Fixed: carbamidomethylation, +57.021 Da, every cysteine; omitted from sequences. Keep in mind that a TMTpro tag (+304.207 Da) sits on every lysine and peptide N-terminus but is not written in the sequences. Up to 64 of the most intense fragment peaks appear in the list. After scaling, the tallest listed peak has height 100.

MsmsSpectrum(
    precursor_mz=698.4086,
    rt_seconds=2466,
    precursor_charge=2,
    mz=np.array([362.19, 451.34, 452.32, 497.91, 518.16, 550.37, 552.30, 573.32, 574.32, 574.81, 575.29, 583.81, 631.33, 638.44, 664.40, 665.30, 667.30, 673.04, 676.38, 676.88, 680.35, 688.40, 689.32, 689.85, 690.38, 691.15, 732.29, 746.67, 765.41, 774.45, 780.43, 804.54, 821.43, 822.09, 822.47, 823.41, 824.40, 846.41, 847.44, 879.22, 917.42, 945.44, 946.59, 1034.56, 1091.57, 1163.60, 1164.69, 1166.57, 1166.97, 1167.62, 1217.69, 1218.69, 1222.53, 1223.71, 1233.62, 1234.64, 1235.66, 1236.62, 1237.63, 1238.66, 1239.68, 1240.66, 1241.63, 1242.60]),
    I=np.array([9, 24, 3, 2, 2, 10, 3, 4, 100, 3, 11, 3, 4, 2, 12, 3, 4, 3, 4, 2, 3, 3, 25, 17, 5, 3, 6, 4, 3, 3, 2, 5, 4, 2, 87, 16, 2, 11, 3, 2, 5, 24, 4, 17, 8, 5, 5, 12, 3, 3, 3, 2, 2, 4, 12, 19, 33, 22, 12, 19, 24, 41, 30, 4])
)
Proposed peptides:
1. GPDGTNVK (prob. 99%)
Modifications: only the fixed ones; Calculated monoisotopic mass: 1394.8015 Da; Share of listed intensity explained: 50%; Bonds covered: 6 of 7; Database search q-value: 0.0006; Residues the ladder does not order: P2-D3
Peak identities:
574.32,b3
822.47,y5
689.32,parent-H2O++
451.34,y1
945.44,b7
1034.56,y7
823.41,y5 iso1
664.40,y3
846.41,b6
550.37,y2
362.19,b1
732.29,b5
804.54,y5-H2O
631.33,b4
946.59,b7 iso1
765.41,y4
847.44,b6 iso1
452.32,y1 iso1
665.30,y3 iso1

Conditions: Derived from Macaca mulatta. Experimental condition: run type: fraction series; material: seminal fluid; mixed conditions: pre-THC, moderate THC, heavy THC and post-discontinuation samples plus pooled reference. Digestion protease: trypsin. The instrument in this experiment was Orbitrap Fusion. Fragment m/z values are accurate only to about 0.5.